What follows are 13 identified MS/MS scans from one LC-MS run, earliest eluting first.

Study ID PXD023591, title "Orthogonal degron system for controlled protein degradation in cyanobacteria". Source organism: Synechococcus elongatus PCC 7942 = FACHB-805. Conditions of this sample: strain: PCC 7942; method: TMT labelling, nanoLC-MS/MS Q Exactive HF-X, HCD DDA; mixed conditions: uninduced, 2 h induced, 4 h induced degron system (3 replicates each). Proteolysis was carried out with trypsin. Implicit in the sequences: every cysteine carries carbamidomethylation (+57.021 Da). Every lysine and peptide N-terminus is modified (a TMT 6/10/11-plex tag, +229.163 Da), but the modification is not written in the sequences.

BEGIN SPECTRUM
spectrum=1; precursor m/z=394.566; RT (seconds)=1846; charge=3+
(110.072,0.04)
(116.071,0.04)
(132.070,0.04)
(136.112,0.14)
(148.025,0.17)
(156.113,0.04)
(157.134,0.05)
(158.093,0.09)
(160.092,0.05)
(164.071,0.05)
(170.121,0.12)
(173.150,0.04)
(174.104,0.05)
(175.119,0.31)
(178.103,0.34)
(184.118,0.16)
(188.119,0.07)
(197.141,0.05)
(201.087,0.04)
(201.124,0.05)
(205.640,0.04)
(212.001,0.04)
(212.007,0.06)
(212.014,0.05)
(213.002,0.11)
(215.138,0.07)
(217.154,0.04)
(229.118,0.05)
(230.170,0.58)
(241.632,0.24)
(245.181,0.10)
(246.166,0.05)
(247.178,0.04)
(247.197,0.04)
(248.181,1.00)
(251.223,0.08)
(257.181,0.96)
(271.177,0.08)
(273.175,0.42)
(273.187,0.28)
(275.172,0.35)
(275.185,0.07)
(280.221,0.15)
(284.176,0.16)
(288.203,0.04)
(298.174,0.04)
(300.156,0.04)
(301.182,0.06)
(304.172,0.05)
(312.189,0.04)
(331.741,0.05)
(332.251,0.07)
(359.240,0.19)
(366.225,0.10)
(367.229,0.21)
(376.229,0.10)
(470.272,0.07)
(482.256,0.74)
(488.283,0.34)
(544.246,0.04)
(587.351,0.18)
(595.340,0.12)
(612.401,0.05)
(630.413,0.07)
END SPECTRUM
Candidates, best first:
  HDLVEAIR, probability 0.99
Assignments: {"175.12": "y1", "288.20": "y2", "359.24": "y3", "488.28": "y4", "587.35": "y5", "367.23": "b1", "184.12": "b1²⁺", "482.26": "b2", "241.63": "b2²⁺", "595.34": "b3", "298.17": "b3²⁺", "158.09": "y1-NH3", "271.18": "y2-NH3", "470.27": "y4-H2O", "300.16": "internal VEA", "110.07": "H immonium", "230.17": "tag ion"}

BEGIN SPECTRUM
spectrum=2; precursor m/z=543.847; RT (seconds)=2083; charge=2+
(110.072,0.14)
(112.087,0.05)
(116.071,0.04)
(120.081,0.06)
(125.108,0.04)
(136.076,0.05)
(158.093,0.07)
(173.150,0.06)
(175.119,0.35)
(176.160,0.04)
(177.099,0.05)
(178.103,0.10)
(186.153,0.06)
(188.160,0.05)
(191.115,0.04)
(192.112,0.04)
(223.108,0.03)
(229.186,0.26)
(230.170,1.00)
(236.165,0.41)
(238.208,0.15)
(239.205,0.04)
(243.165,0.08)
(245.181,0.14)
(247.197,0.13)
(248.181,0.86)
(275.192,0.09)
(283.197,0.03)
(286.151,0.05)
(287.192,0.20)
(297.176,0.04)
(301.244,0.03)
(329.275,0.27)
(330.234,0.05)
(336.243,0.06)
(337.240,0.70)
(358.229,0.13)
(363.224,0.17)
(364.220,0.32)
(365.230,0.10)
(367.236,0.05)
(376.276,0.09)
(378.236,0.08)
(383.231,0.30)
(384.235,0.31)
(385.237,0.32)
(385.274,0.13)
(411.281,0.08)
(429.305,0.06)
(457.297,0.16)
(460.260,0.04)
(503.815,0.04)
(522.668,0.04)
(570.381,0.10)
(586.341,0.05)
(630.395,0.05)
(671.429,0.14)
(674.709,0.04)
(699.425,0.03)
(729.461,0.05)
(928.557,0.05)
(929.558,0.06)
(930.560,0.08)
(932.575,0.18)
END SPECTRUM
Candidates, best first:
  QVITLQR, probability 0.90
Assignments: {"175.12": "y1", "630.40": "y5", "729.46": "y6", "358.23": "b1", "457.30": "b2", "570.38": "b3", "671.43": "b4", "158.09": "y1-NH3", "286.15": "y2-NH3", "330.23": "a1", "429.31": "a2", "112.09": "R-NH3 immonium", "230.17": "tag ion"}

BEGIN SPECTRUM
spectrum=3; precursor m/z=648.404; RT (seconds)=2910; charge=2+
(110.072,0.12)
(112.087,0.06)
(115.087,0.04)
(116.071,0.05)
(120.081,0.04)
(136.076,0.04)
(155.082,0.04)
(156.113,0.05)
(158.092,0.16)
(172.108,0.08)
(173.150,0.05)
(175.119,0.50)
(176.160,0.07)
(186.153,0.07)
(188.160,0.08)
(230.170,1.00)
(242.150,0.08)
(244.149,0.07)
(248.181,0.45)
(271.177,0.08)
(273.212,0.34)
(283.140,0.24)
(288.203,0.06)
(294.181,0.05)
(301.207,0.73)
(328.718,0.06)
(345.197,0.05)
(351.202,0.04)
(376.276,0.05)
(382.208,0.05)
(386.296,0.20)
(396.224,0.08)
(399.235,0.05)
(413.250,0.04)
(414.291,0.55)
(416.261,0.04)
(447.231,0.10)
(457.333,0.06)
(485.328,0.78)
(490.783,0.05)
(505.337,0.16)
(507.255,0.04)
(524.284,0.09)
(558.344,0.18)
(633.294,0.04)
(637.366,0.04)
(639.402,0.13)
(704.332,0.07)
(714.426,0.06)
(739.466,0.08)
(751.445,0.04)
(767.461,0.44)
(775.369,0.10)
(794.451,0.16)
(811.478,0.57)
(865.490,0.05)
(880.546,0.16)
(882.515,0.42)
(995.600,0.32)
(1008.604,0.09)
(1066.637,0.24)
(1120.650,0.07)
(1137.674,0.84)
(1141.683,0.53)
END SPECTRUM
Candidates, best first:
  AIAPGQLQLR, probability 0.99
Assignments: {"175.12": "y1", "288.20": "y2", "416.26": "y3", "714.43": "y6", "811.48": "y7", "882.52": "y8", "995.60": "y9", "301.21": "b1", "414.29": "b2", "485.33": "b3", "639.40": "b5", "767.46": "b6", "880.55": "b7", "1008.60": "b8", "158.09": "y1-NH3", "271.18": "y2-NH3", "399.24": "y3-NH3", "794.45": "y7-NH3", "865.49": "y8-NH3", "273.21": "a1", "386.30": "a2", "457.33": "a3", "739.47": "a6", "155.08": "internal PG", "242.15": "internal QL", "283.14": "internal PGQ", "396.22": "internal PGQL", "524.28": "internal PGQLQ", "637.37": "internal PGQLQL", "112.09": "R-NH3 immonium", "230.17": "tag ion"}

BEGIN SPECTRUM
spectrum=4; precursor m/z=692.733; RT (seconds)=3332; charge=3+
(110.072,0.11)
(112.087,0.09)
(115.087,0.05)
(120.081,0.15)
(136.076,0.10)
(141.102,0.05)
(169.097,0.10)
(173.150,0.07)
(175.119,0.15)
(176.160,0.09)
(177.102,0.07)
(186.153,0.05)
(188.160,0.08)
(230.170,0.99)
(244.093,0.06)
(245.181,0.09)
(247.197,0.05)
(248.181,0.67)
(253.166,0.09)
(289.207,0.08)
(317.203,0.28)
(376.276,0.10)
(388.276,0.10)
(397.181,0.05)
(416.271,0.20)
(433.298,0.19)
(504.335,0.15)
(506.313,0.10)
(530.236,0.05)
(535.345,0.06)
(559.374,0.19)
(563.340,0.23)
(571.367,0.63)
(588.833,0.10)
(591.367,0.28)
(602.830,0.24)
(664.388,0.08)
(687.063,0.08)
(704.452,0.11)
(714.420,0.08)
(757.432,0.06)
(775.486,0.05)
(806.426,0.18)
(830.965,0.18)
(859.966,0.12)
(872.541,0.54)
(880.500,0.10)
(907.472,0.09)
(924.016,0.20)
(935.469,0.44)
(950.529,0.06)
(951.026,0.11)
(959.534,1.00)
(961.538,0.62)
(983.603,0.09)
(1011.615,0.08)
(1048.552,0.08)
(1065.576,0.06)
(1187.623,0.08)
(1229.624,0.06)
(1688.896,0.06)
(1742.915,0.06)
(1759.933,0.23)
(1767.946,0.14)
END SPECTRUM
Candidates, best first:
  SVFENEIRPALSAGK, probability 0.99
Assignments: {"376.28": "y1", "433.30": "y2", "504.34": "y3", "591.37": "y4", "704.45": "y5", "775.49": "y6", "872.54": "y7", "571.37": "y9²⁺", "757.43": "y12²⁺", "830.97": "y13²⁺", "880.50": "y14²⁺", "317.20": "b1", "416.27": "b2", "563.34": "b3", "806.43": "b5", "935.47": "b6", "1048.55": "b7", "602.83": "b8²⁺", "1011.62": "y8-NH3", "506.31": "y8-NH3²⁺", "1187.62": "b8-NH3", "289.21": "a1", "388.28": "a2", "535.35": "a3", "907.47": "a6", "687.06": "precursor-NH3³⁺", "141.10": "internal PA-CO", "169.10": "internal PA", "244.09": "internal EN", "112.09": "R-NH3 immonium", "120.08": "F immonium", "230.17": "tag ion"}

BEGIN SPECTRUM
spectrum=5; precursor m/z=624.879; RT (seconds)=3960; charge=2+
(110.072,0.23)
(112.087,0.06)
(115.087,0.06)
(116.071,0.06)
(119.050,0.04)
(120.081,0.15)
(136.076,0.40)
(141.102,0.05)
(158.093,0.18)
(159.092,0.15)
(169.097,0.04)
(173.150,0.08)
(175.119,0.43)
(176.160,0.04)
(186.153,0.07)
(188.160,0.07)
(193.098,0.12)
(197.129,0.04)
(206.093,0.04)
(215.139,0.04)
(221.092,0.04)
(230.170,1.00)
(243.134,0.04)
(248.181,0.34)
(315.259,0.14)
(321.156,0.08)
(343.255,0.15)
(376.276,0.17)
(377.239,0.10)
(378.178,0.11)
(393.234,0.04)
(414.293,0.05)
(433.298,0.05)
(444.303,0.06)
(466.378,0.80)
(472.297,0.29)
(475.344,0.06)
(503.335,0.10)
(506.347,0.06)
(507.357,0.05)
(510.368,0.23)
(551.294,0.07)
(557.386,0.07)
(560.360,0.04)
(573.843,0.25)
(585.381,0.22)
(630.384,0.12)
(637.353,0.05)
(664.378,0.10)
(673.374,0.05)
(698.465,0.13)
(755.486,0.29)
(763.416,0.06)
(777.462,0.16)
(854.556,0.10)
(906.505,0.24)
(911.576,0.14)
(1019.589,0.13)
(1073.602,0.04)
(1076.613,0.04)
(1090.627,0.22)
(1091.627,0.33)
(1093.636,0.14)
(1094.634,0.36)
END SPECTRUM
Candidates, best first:
  LEIIGVGYR, probability 0.99
Assignments: {"175.12": "y1", "551.29": "y5", "664.38": "y6", "777.46": "y7", "906.51": "y8", "343.26": "b1", "472.30": "b2", "585.38": "b3", "698.47": "b4", "755.49": "b5", "854.56": "b6", "911.58": "b7", "158.09": "y1-NH3", "321.16": "y2-NH3", "378.18": "y3-NH3", "315.26": "a1", "444.30": "a2", "557.39": "a3", "112.09": "R-NH3 immonium", "136.08": "Y immonium", "230.17": "tag ion"}

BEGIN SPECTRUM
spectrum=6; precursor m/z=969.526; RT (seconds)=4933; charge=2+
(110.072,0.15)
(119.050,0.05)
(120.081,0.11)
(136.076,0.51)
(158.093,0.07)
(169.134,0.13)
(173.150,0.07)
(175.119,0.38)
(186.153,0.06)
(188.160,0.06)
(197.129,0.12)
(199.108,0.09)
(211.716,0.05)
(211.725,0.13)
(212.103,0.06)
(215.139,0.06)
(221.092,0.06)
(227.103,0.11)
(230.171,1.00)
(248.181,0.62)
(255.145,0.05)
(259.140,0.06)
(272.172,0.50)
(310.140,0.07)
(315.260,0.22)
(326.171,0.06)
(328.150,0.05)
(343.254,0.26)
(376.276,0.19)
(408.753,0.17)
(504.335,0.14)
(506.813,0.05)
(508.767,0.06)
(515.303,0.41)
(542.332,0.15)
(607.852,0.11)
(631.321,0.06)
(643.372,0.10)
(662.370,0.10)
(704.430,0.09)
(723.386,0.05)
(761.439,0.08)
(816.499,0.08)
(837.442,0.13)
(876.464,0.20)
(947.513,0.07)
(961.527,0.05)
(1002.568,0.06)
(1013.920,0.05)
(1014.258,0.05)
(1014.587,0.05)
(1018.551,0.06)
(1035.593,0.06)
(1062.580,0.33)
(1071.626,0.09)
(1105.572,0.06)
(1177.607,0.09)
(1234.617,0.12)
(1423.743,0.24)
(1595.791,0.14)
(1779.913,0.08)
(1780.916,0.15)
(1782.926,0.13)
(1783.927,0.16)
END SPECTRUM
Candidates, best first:
  IGDFVDTGAELTTITR, probability 0.99
Assignments: {"175.12": "y1", "704.43": "y6", "961.53": "y9", "1062.58": "y10", "1177.61": "y11", "1423.74": "y13", "1595.79": "y15", "343.25": "b1", "515.30": "b3", "662.37": "b4", "761.44": "b5", "876.46": "b6", "1105.57": "b9", "1234.62": "b10", "158.09": "y1-NH3", "259.14": "y2-NH3", "315.26": "a1", "120.08": "F immonium", "230.17": "tag ion"}

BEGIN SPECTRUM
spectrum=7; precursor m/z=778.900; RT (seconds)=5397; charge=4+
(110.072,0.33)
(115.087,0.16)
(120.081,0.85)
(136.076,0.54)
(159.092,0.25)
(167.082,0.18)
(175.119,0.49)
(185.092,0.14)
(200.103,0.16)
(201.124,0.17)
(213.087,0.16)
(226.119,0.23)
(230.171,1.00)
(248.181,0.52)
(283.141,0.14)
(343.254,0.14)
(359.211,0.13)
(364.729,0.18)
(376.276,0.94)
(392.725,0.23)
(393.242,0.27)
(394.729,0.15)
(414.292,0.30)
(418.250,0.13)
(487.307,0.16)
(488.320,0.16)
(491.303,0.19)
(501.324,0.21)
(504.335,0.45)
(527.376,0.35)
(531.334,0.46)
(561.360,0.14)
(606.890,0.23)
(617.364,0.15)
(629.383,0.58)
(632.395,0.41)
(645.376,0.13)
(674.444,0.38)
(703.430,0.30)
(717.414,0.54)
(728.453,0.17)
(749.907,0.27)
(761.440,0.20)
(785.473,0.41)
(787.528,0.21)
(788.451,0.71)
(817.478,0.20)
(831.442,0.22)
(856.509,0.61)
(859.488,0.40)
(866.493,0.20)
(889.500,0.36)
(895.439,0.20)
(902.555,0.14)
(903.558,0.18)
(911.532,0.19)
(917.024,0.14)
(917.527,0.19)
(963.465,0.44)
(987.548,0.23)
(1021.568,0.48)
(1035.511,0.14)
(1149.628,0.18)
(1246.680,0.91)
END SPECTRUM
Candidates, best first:
  SIAQVGAISAGNDFEVGQMIADAM(+15.99)DK, probability 0.85
Assignments: {"376.28": "y1", "491.30": "y2", "895.44": "y6", "501.32": "b3", "629.38": "b4", "728.45": "b5", "785.47": "b6", "856.51": "b7", "645.38": "y4-CH4SO", "831.44": "y6-CH4SO", "120.08": "F immonium", "230.17": "tag ion"}
Likely also present: LAIFIDGNNMFYAQQK [z=3] - b2 414.29, y2 504.34, b3 527.38, y3 632.40, b4 674.44, y4 703.43, b5 787.53, y5 866.49, b6 902.56

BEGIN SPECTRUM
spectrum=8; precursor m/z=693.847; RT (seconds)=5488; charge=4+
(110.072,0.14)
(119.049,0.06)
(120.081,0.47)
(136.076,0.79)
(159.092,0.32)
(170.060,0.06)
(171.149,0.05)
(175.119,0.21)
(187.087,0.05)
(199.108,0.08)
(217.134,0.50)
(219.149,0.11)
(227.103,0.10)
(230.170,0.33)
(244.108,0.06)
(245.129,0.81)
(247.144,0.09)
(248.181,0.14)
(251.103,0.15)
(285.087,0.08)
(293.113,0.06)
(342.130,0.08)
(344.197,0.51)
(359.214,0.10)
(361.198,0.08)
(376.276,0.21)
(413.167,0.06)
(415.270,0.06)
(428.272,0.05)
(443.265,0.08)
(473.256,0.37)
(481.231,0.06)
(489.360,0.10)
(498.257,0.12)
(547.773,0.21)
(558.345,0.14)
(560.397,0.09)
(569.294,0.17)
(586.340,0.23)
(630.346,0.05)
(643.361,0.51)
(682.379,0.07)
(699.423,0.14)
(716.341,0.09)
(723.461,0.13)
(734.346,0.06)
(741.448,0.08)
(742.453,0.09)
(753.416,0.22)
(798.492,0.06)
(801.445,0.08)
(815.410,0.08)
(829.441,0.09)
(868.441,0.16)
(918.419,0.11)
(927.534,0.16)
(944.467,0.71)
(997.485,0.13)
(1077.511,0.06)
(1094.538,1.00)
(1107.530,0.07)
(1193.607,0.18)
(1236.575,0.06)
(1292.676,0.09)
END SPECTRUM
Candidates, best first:
  ENLGWDYEPFVVPEDALAHWR, probability 0.99
Assignments: {"175.12": "y1", "361.20": "y2", "498.26": "y3", "569.29": "y4", "682.38": "y5", "753.42": "y6", "868.44": "y7", "997.49": "y8", "1094.54": "y9", "547.77": "y9²⁺", "1193.61": "y10", "1292.68": "y11", "359.21": "b1", "473.26": "b2", "586.34": "b3", "643.36": "b4", "829.44": "b5", "944.47": "b6", "1107.53": "b7", "1236.58": "b8", "481.23": "y3-NH3", "1077.51": "y9-NH3", "558.35": "a3", "801.45": "a5", "199.11": "internal EP-CO", "217.13": "internal PF-CO", "219.15": "internal FV-CO", "227.10": "internal EP", "244.11": "internal GW", "245.13": "internal PF", "247.14": "internal FV", "293.11": "internal YE", "342.13": "internal PED", "344.20": "internal PFV", "413.17": "internal PEDA", "443.27": "internal PFVV", "110.07": "H immonium", "120.08": "F immonium", "136.08": "Y immonium", "159.09": "W immonium", "230.17": "tag ion"}
Likely also present: NILEVEFQGVYALK [z=3] - y1 376.28, y2 489.36, y3 560.40, b4 699.42, y4 723.46, b5 798.49, b6 927.53

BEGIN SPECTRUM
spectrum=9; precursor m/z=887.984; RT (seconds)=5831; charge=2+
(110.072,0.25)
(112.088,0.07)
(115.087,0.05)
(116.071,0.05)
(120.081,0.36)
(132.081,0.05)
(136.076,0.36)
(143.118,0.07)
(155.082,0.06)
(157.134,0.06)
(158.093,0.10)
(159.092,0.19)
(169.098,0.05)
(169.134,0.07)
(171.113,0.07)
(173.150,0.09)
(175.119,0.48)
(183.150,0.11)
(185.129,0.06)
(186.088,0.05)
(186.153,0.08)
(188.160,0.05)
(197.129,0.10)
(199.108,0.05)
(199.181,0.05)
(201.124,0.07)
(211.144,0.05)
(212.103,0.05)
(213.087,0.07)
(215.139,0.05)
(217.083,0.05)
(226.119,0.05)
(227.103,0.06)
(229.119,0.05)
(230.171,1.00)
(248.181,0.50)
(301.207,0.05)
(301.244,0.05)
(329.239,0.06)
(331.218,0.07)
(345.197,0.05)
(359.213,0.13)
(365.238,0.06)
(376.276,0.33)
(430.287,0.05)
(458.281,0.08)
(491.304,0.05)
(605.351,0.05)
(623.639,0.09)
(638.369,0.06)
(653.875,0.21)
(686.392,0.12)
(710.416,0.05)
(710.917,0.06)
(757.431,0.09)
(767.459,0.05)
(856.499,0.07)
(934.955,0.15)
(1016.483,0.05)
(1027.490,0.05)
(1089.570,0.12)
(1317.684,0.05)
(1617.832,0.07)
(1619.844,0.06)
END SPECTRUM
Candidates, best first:
  EVLDAVISVWGSDR, probability 0.90
Assignments: {"175.12": "y1", "1089.57": "y10", "1317.68": "y12", "359.21": "b1", "458.28": "b2", "686.39": "b4", "757.43": "b5", "856.50": "b6", "158.09": "y1-NH3", "331.22": "a1", "430.29": "a2", "112.09": "R-NH3 immonium", "159.09": "W immonium", "230.17": "tag ion"}

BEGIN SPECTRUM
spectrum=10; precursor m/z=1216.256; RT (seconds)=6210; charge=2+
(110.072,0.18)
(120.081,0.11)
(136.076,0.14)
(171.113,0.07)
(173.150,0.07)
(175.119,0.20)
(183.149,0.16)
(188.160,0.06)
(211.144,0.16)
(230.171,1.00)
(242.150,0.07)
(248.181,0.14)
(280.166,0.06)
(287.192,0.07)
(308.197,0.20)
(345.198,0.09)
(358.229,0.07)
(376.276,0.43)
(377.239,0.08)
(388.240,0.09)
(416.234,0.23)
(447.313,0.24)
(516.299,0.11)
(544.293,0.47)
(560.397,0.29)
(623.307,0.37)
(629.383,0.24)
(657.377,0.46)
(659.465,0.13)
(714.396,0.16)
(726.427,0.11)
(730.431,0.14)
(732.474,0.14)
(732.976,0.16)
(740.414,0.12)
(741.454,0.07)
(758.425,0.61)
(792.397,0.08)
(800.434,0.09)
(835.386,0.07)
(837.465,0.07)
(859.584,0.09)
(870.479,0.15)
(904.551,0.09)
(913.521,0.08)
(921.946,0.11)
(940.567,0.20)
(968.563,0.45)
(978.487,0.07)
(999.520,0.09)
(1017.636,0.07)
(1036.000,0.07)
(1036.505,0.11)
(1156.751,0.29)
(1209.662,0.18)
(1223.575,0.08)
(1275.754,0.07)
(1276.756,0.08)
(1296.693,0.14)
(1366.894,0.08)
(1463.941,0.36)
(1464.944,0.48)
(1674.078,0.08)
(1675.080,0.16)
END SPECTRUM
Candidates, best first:
  GEQLTPLPPLPSLSLVLAK, probability 0.99
Assignments: {"376.28": "y1", "447.31": "y2", "560.40": "y3", "659.47": "y4", "859.58": "y6", "1156.75": "y9", "1366.89": "y11", "1463.94": "y12", "732.47": "y12²⁺", "1674.08": "y14", "287.19": "b1", "416.23": "b2", "544.29": "b3", "657.38": "b4", "758.43": "b5", "968.56": "b7", "1275.75": "b10", "740.41": "b5-H2O", "837.47": "b6-H2O", "388.24": "a2", "516.30": "a3", "629.38": "a4", "730.43": "a5", "940.57": "a7", "183.15": "internal PL-CO", "211.14": "internal PL", "242.15": "internal QL", "308.20": "internal PLP", "230.17": "tag ion", "732.98": "y12²⁺ M+1", "1276.76": "b10 M+1", "1464.94": "y12 M+1", "1675.08": "y14 M+1"}

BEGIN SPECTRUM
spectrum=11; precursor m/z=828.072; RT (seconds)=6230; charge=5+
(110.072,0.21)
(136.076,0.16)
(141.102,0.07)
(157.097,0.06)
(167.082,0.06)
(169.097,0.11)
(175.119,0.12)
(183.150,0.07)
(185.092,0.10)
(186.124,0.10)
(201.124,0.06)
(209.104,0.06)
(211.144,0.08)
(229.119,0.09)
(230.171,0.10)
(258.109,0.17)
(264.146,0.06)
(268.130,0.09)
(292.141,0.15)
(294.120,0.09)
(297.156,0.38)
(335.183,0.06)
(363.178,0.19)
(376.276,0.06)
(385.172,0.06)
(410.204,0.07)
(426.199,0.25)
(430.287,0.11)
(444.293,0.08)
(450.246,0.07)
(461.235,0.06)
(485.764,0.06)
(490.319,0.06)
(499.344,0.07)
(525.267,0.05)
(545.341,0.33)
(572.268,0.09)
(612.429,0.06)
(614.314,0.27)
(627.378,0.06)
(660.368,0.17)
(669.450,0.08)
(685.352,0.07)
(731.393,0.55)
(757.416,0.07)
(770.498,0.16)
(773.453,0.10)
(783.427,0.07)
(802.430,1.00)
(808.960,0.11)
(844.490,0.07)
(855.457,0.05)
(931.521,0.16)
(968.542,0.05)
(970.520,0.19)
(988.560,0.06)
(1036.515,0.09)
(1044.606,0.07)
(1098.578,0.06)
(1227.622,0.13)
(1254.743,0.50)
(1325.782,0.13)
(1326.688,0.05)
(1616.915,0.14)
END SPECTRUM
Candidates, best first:
  TVWDAPAQEVILPSTTGQLGILPGHAPLLSALDTGVLR, probability 0.90
Assignments: {"175.12": "y1", "444.29": "y4", "545.34": "y5", "660.37": "y6", "773.45": "y7", "844.49": "y8", "931.52": "y9", "1044.61": "y10", "1254.74": "y12", "1325.78": "y13", "1616.92": "y16", "808.96": "y16²⁺", "430.29": "b2", "731.39": "b4", "802.43": "b5", "970.52": "b7", "1098.58": "b8", "1227.62": "b9", "1326.69": "b10", "141.10": "internal AP-CO", "157.10": "internal GV", "167.08": "internal PS-H2O", "169.10": "internal AP", "183.15": "internal LP-CO", "185.09": "internal PS", "201.12": "internal LS", "209.10": "internal HA", "211.14": "internal LP", "229.12": "internal EV", "258.11": "internal QE", "292.14": "internal PGH", "297.16": "internal PAQ", "363.18": "internal PGHA", "426.20": "internal PAQE", "525.27": "internal PAQEV", "572.27": "internal PSTTGQ", "110.07": "H immonium", "230.17": "tag ion"}

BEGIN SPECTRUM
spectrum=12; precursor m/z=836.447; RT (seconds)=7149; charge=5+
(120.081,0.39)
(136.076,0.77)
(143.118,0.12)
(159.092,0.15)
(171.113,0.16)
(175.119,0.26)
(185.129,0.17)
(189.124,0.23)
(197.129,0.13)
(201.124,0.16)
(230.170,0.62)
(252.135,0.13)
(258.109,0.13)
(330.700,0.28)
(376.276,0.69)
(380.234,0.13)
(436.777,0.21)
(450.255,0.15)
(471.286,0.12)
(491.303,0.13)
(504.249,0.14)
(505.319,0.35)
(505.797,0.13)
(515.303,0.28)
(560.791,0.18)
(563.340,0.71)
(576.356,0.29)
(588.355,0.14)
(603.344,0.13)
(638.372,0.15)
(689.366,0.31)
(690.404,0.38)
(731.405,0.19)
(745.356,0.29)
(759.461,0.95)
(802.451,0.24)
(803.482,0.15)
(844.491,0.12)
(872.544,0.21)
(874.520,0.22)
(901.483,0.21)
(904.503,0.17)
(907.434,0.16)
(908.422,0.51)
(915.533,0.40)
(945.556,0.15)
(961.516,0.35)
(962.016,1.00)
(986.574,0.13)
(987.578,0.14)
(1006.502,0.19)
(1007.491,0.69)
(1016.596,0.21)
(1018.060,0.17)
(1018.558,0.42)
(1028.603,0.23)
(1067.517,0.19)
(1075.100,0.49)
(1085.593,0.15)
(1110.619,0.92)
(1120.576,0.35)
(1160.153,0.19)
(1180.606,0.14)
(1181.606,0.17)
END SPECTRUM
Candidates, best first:
  GYIPVISSVAADENGQSFNINADTVAGEIAAALNAEK, probability 0.90
Assignments: {"376.28": "y1", "505.32": "y2", "576.36": "y3", "690.40": "y4", "803.48": "y5", "874.52": "y6", "945.56": "y7", "1016.60": "y8", "450.26": "b2", "563.34": "b3", "759.46": "b5", "872.54": "b6", "1028.60": "b8-H2O", "258.11": "internal AAD", "120.08": "F immonium", "136.08": "Y immonium", "230.17": "tag ion"}

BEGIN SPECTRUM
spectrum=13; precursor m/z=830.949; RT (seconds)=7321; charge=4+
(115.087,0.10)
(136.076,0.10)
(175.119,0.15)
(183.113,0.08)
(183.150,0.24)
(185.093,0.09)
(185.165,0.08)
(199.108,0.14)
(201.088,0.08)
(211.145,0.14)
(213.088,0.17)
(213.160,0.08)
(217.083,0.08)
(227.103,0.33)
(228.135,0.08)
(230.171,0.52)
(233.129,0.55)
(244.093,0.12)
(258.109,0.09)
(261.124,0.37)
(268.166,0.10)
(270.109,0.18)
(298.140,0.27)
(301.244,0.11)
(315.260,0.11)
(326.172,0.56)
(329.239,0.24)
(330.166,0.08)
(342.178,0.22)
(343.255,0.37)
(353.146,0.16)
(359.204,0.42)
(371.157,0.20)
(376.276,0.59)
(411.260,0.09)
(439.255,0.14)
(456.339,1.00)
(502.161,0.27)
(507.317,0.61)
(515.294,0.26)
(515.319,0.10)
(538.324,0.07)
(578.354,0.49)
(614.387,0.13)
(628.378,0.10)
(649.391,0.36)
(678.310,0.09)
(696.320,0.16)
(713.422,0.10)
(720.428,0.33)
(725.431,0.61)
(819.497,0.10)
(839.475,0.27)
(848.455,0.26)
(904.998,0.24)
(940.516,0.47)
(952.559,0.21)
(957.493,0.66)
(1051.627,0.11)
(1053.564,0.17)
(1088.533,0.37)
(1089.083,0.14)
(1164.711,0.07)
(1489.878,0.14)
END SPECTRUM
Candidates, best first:
  ILPCEDMPYLPDGTPLDIVLNPLGVPSR, probability 0.90
Assignments: {"175.12": "y1", "359.20": "y3", "515.29": "y5", "628.38": "y6", "725.43": "y7", "839.48": "y8", "952.56": "y9", "1051.63": "y10", "1164.71": "y11", "1489.88": "y14", "343.26": "b1", "456.34": "b2", "713.42": "b4", "957.49": "b6", "1088.53": "b7", "342.18": "y3-NH3", "315.26": "a1", "268.17": "internal PLG", "270.11": "internal PDG", "326.17": "internal LPD", "371.16": "internal PDGT", "439.26": "internal PLDI", "502.16": "internal PCED", "538.32": "internal PLDIV", "136.08": "Y immonium", "230.17": "tag ion"}
Likely also present: VWVSGNQEPLRAEIAPEALNEGAEVLSELVAAAMK [z=5] - y1 376.28, y2 507.32, b2 515.32, y3 578.35, b3 614.39, y4 649.39, y5 720.43, y6 819.50